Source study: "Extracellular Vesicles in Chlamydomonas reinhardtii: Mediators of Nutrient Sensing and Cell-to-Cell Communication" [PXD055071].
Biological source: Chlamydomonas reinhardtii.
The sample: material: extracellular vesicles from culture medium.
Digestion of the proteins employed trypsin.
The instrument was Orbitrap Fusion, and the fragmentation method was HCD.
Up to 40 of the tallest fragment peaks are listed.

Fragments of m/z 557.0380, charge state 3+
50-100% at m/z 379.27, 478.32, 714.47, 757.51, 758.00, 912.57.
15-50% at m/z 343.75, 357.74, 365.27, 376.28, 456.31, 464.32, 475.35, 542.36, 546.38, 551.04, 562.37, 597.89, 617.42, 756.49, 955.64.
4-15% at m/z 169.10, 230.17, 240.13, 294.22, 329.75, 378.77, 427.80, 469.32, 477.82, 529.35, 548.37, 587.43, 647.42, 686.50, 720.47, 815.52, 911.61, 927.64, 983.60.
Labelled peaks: 376.28 [y1 +K[TMT6plex]], 617.42 [y4 +VAA], 714.47 [y5 +P], 357.74 [y5++], 815.52 [y6 +T], 587.43 [b1 +[TMT6plex]-K[TMT6plex]], 294.22 [b1++], 427.80 [b4++ +PVA], 955.64 [b5 +T], 478.32 [b5++], 647.42 [b9++], 469.32 [b5-H2O++], 927.64 [a5], 551.04 [prec-H2O+++], 230.17 [intact tag]
Proposed peptide: [TMT6plex]-K[TMT6plex]PVATPVAAK[TMT6plex]
How sure: 0.55
Lower-ranked matches: [TMT6plex]-K[TMT6plex]VPATPVAAK[TMT6plex] [0.40]
Two adjacent residues could be the other way round.
Measured neutral mass: 1668.092 Da